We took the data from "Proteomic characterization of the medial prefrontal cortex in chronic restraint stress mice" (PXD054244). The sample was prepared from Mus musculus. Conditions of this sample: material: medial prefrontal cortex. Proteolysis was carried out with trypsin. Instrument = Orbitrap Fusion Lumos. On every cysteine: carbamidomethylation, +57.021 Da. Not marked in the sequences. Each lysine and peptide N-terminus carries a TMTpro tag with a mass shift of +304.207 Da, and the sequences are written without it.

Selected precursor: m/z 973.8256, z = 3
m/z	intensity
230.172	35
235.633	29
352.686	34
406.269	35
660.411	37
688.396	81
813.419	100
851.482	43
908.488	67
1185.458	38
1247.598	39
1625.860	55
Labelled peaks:
  1625.860 y12
  813.419 y12^2
  406.269 b1 +T
  688.396 b5
  851.482 b6 +Y
  908.488 b7 +G
Best candidate: TGGPAYGPSSDPSTASETESEKR, weak
Neutral mass: 2918.455 Da